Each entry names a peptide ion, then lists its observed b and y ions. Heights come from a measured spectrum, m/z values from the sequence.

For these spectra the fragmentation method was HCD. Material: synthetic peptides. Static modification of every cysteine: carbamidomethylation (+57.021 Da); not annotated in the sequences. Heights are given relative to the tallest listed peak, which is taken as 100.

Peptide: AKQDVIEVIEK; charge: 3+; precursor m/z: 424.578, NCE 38
147.113 68 y_1
200.139 35 b_2
276.155 100 y_2
328.192 22 b_6++
328.198 22 b_3
389.239 72 y_3
443.225 66 b_4
488.308 39 y_4
542.293 56 b_5
617.350 54 y_5
655.377 4 b_6
730.435 9 y_6

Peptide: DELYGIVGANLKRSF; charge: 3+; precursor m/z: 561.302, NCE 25
166.086 5 y_1
245.077 49 b_2
358.161 24 b_3
409.219 1 y_3
446.754 7 y_8++
496.288 16 y_9++
521.224 3 b_4
537.314 1 y_4
552.830 8 y_10++
578.246 1 b_5
581.341 85 y_11++
662.872 100 y_12++
691.330 1 b_6
719.414 57 y_13++
764.441 1 y_6
790.398 1 b_7
835.478 1 y_7
892.500 5 y_8
991.568 3 y_9

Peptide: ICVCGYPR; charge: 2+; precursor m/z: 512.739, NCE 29
175.119 2 y_1
272.172 11 y_2
274.122 40 b_2
326.647 2 y_5++
373.190 5 b_3
376.181 2 y_6++
435.235 3 y_3
456.197 17 y_7++
492.257 22 y_4
652.287 65 y_5
751.356 100 y_6
753.306 1 b_6
911.386 42 y_7

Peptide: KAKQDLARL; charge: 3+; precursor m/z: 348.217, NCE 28
132.102 2 y_1
164.621 2 b_3++
200.139 18 b_2
236.666 1 y_4++
286.164 2 b_5++
288.203 8 y_2
294.179 1 y_5++
328.234 3 b_3
359.240 100 y_3
422.256 8 y_7++
457.775 4 y_8++
472.324 50 y_4
571.320 2 b_5
587.351 34 y_5
715.410 44 y_6
843.505 1 y_7

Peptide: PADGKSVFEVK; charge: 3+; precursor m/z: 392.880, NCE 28
147.113 68 y_1
169.097 39 b_2
235.124 20 b_5++
246.181 100 y_2
278.640 14 b_6++
284.124 28 b_3
328.174 13 b_7++
341.146 21 b_4
375.224 13 y_3
447.258 29 y_8++
466.230 26 b_9++
469.241 38 b_5
504.772 62 y_9++
522.292 99 y_4
540.290 95 y_10++
556.273 12 b_6
621.361 27 y_5
708.393 54 y_6

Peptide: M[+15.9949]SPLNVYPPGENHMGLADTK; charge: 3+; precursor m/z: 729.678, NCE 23
235.075 25 b_2
248.160 28 y_2
559.254 3 b_5
635.298 4 y_12++
658.323 29 b_6
683.825 100 y_13++
765.356 72 y_14++
814.891 14 y_15++
821.386 15 b_7
871.912 21 y_16++
976.980 42 y_18++

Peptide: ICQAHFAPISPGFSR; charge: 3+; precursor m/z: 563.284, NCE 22
274.122 2 b_2
282.150 18 y_5++
305.642 1 b_5++
325.666 10 y_6++
379.176 3 b_6++
409.219 1 y_3
414.695 13 b_7++
430.735 15 y_8++
463.221 14 b_8++
466.241 4 y_4
519.763 6 b_9++
563.279 100 b_10++
563.294 100 y_5
610.277 1 b_5
643.836 1 y_12++
650.326 18 y_6
707.865 6 y_13++
757.345 1 b_6
763.410 3 y_7
787.880 11 y_14++
828.382 16 b_7
860.462 9 y_8
925.435 1 b_8
931.500 1 y_9
1038.519 6 b_9
1125.551 5 b_10

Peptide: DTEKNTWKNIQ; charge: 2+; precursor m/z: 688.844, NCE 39
147.076 100 y_1
217.082 27 b_2
260.160 27 y_2
346.124 7 b_3
374.203 4 y_3
438.198 4 b_7++
474.219 7 b_4
502.298 24 y_4
516.285 1 y_8++
559.267 14 b_9++
588.262 16 b_5
615.809 1 b_10++
631.330 2 y_10++
688.378 6 y_5
689.310 13 b_6
789.425 3 y_6
875.389 10 b_7
903.468 4 y_7
1003.484 4 b_8
1031.563 2 y_8
1117.527 2 b_9